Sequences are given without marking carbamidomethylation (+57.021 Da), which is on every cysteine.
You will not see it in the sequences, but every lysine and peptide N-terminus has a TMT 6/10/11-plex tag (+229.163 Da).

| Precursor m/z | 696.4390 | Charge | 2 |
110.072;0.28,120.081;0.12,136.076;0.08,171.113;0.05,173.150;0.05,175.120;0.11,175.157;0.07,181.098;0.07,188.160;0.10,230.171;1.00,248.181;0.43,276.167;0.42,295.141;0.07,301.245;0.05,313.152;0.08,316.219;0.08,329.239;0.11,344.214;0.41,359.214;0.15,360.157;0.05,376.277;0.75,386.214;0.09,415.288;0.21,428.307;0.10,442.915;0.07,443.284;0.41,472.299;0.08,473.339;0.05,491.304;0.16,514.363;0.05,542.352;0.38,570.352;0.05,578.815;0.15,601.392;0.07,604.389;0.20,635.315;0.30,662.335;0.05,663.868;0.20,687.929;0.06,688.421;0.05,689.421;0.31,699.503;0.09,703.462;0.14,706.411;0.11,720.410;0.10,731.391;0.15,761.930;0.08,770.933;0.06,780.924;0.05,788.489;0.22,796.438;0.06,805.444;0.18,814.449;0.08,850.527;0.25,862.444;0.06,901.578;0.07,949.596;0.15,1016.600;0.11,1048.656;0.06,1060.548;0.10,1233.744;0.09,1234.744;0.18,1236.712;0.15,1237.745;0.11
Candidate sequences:
1. NVVFVIDK (0.99)
Formula: C60[13C]8H112N12[15N]2O16
Calculated monoisotopic mass: 1390.8590 Da
Precursor mass error: +3.2 ppm
Explained intensity: 50%
From protein: Inter-alpha-trypsin inhibitor heavy chain H4 (ITIH4, Q14624)
Precursor neutral mass: 1390.863 Da
Peak assignments:
376.277	y1
491.304	y2
604.389	y3
703.462	y4
850.527	y5
949.596	y6
1048.656	y7
344.214	b1
443.284	b2
542.352	b3
689.421	b4
788.489	b5
901.578	b6
1016.600	b7
316.219	a1
415.288	a2
687.929	p-NH3++
120.081	imm. F
230.171	intact tag

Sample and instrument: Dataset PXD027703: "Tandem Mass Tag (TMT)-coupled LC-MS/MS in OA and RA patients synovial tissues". The sample comes from Homo sapiens. Sample conditions: run type: fraction series; material: synovial tissue; mixed groups: rheumatoid arthritis pools and osteoarthritis pools; extract: high pH reversed-phase peptide fraction. The proteins underwent trypsin digestion. MS2 spectra: HCD, acquired on Q Exactive.